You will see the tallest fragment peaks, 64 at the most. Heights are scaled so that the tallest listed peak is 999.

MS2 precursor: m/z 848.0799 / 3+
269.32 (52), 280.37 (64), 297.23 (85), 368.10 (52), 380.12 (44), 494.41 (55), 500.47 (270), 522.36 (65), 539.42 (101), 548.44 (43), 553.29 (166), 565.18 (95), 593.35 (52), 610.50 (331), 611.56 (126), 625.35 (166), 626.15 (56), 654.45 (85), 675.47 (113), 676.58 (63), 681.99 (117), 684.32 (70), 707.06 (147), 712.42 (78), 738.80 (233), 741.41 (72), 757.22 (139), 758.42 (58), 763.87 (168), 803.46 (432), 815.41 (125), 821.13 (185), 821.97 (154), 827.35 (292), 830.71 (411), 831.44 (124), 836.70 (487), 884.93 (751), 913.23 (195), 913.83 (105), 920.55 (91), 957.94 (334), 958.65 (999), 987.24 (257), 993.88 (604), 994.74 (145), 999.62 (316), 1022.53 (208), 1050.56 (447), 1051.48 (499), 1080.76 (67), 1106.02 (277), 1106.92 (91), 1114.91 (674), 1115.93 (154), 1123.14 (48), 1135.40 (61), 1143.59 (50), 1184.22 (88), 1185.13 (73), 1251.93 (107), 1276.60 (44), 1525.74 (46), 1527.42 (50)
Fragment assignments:
675.47  y5
999.62  y8
500.47  y8(2+)
625.35  y10(2+)
681.99  y11(2+)
738.80  y12(2+)
884.93  y14(2+)
957.94  y15(2+)
993.88  y16(2+)
1050.56  y17(2+)
1114.91  y18(2+)
821.13  b13(2+)
297.23  b2-H2O
757.22  b6-H2O
1276.60  b10-NH3
707.06  b11-H2O(2+)
1525.74  b12-H2O
763.87  b12-NH3(2+) or b12-H2O(2+)
1106.02  y18-NH3(2+) or y18-H2O(2+)
676.58  y5 13C
758.42  b6-H2O 13C
Peptide call: E[Carbamidomethyl]QQNAFYEILHLPNLNEEQR (confidence 0.55); or [Carbamidomethyl]-EQQNAFYEILHLPNLNEEQR (confidence 0.15)
Localization is not certain.

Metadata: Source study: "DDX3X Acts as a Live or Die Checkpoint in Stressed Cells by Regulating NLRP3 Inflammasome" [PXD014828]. The biological source of the sample is Mus musculus. Sample conditions: material: bone marrow-derived macrophages; extract: antibody immunoprecipitate, in-gel trypsin/LysC digest. Cleaved with trypsin. For these measurements the instrument was Q Exactive. The fragment scans are low resolution (about ±0.5 m/z).